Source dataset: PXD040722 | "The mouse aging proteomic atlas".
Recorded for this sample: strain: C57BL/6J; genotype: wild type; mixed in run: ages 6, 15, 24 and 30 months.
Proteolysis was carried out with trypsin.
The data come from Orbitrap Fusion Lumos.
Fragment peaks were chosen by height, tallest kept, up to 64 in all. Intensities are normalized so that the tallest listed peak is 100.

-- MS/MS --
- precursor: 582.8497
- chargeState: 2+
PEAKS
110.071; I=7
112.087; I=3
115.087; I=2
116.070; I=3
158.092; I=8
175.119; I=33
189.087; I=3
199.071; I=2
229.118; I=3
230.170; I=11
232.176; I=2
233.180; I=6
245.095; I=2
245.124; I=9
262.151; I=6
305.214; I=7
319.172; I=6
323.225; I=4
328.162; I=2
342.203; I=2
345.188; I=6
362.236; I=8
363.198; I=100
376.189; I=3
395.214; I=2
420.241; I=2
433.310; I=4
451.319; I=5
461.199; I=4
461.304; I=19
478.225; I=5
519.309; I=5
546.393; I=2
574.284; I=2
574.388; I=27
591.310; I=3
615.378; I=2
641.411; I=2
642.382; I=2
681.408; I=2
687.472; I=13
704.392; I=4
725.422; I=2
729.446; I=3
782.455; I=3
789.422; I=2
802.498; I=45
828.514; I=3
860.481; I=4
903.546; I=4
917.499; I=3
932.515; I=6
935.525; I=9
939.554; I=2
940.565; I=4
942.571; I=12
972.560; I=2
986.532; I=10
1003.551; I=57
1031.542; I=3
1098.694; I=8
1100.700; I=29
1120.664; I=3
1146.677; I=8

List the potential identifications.
[+304.2071]-GVLLDTSR
Probability: 0.99
Close rivals: none found

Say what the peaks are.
{"175.119": "y1", "262.151": "y2", "363.198": "y3", "478.225": "y4", "591.310": "y5", "704.392": "y6", "362.236": "b1", "461.304": "b2", "574.388": "b3", "687.472": "b4", "802.498": "b5", "903.546": "b6", "158.092": "y1-NH3", "245.124": "y2-NH3", "345.188": "y3-H2O", "461.199": "y4-NH3", "574.284": "y5-NH3", "972.560": "b7-H2O", "433.310": "a2", "546.393": "a3", "189.087": "int(TS)", "229.118": "int(LD)", "342.203": "int(LLD)", "112.087": "imm R-NH3", "305.214": "cleaved tag"}

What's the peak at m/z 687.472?
The ion at m/z 687.472 is b4, corresponding to the first 4 residues (GVLL), charge 1+.